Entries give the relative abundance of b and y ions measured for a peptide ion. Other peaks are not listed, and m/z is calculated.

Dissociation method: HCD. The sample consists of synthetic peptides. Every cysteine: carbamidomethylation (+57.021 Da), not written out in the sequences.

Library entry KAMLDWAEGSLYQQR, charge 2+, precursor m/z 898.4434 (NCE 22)
175.119  16.3 [y1], 200.139  6.1 [b2], 303.178  7.3 [y2], 331.180  17.2 [b3], 431.236  22.1 [y3]
444.264  27.5 [b4], 559.291  95.0 [b5], 594.299  20.3 [y4], 707.383  16.5 [y5], 745.370  32.3 [b6]
794.416  14.6 [y6], 798.877  11.7 [y13²⁺], 816.407  25.4 [b7], 834.396  23.5 [y14²⁺], 851.437  76.2 [y7]
945.450  39.2 [b8], 980.480  61.1 [y8], 1002.471  13.7 [b9], 1051.517  59.9 [y9], 1089.503  10.0 [b10]
1202.587  12.3 [b11], 1237.596  100.0 [y10], 1352.623  44.0 [y11], 1365.651  11.2 [b12], 1465.707  17.7 [y12]
1493.709  6.6 [b13], 1596.748  14.7 [y13], 1667.785  14.2 [y14]

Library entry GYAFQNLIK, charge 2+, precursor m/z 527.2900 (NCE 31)
147.113  25.2 [y1], 221.092  64.2 [b2], 244.166  2.1 [y4²⁺], 260.197  10.2 [y2], 292.129  26.5 [b3]
373.281  3.3 [y3], 381.729  6.7 [y6²⁺], 417.248  2.8 [y7²⁺], 487.324  12.8 [y4], 498.779  2.7 [y8²⁺]
615.382  34.5 [y5], 762.451  58.9 [y6], 833.488  100.0 [y7], 907.467  2.4 [b8]

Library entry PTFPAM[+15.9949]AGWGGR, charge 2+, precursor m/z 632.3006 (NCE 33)
175.119  19.3 [y1], 199.108  55.6 [b2], 232.140  4.9 [y2], 289.162  5.9 [y3], 346.176  9.6 [b3]
443.229  4.6 [b4], 459.716  63.4 [y9²⁺], 532.263  21.6 [y5], 533.250  37.3 [y10²⁺], 603.300  20.8 [y6]
750.335  12.1 [y7], 821.372  21.8 [y8], 918.425  100.0 [y9], 1065.493  18.1 [y10], 1166.541  11.2 [y11]

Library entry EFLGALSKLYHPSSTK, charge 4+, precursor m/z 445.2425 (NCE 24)
147.113  1.2 [y1], 248.160  0.2 [y2], 260.142  6.4 [y5²⁺], 277.118  1.0 [b2], 328.672  0.7 [y6²⁺]
335.193  0.4 [y3], 383.208  1.0 [y10³⁺], 410.203  0.6 [y7²⁺], 420.903  10.3 [y11³⁺], 444.582  7.4 [y12³⁺]
463.589  100.0 [y13³⁺], 466.745  1.7 [y8²⁺], 501.284  38.6 [y14³⁺], 519.277  9.4 [y5], 530.793  1.7 [y9²⁺]
550.307  1.3 [y15³⁺], 574.309  8.3 [y10²⁺], 630.343  0.4 [b11²⁺], 630.851  6.0 [y11²⁺], 631.345  4.4 [b6]
656.336  0.7 [y6], 666.370  1.7 [y12²⁺], 678.869  0.2 [b12²⁺], 694.880  6.3 [y13²⁺], 819.400  0.6 [y7]
932.484  0.7 [y8]

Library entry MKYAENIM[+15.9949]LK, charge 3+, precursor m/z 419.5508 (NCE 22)
147.113  10.5 [y1], 247.625  1.1 [b4²⁺], 260.143  5.0 [b2], 260.197  14.8 [y2], 260.662  5.8 [y4²⁺]
312.147  10.4 [b5²⁺], 317.683  7.0 [y5²⁺], 369.168  6.5 [b6²⁺], 407.232  60.2 [y3], 423.206  2.4 [b3]
425.710  1.4 [b7²⁺], 494.243  5.9 [b4], 499.228  5.2 [b8²⁺], 520.316  40.3 [y4], 555.770  5.8 [b9²⁺]
563.302  100.0 [y9²⁺], 623.286  10.8 [b5], 634.359  34.0 [y5], 737.329  11.4 [b6], 763.402  5.4 [y6]
834.439  3.5 [y7], 850.413  1.2 [b7], 997.502  2.9 [y8]

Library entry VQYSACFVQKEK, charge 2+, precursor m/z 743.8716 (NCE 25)
147.113  8.3 [y1], 228.134  100.0 [b2], 276.155  7.9 [y2], 391.198  18.2 [b3], 404.250  11.9 [y3]
469.742  0.4 [y7²⁺], 478.230  4.3 [b4], 505.260  1.5 [y8²⁺], 532.309  13.9 [y4], 548.776  4.6 [y9²⁺]
549.267  4.1 [b5], 606.298  0.5 [b10²⁺], 630.308  65.5 [y10²⁺], 631.377  8.9 [y5], 670.819  2.8 [b11²⁺]
694.337  35.4 [y11²⁺], 709.297  2.2 [b6], 778.446  8.9 [y6], 856.366  3.3 [b7], 938.476  21.9 [y7]
955.434  4.4 [b8], 1009.514  18.2 [y8], 1083.493  3.1 [b9], 1096.546  44.1 [y9], 1211.588  1.7 [b10]
1259.609  84.7 [y10], 1340.630  6.5 [b11], 1387.667  0.9 [y11]